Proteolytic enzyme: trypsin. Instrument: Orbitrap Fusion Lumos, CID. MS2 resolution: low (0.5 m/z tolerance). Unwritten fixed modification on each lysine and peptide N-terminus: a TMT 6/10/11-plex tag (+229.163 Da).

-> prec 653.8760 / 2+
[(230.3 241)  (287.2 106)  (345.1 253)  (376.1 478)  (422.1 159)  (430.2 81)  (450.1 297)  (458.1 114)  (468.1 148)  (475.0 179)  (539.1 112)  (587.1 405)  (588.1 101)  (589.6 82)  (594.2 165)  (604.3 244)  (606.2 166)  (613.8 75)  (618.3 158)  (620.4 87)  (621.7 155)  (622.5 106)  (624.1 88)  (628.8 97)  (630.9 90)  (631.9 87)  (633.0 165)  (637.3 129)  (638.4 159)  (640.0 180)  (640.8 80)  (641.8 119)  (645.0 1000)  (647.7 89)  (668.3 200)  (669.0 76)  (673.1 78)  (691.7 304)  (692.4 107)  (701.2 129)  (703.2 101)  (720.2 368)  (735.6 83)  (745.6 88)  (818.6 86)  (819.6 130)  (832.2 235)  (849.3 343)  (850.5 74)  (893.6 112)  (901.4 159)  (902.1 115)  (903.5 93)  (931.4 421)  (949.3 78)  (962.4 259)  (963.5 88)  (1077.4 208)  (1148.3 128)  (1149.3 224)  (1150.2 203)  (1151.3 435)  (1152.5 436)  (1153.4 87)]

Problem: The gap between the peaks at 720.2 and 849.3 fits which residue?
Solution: A difference of 129.1 is observed; it matches glutamate (E), residue mass 129.0.

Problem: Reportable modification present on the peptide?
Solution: Modifications to report: none.

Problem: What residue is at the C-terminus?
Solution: K, lysine.

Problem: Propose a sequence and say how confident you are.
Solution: DIENMVK, 99%

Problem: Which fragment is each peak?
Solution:
| m/z | ion |
|---|---|
| 376.1 | y1 |
| 606.2 | y3 |
| 720.2 | y4 |
| 849.3 | y5 |
| 962.4 | y6 |
| 345.1 | b1 |
| 458.1 | b2 |
| 587.1 | b3 |
| 701.2 | b4 |
| 832.2 | b5 |
| 931.4 | b6 |
| 703.2 | y4-NH3 |
| 673.1 | a4 |
| 645.0 | precursor-H2O++ |
| 588.1 | b3 isotope |
| 850.5 | y5 isotope |
| 963.5 | y6 isotope |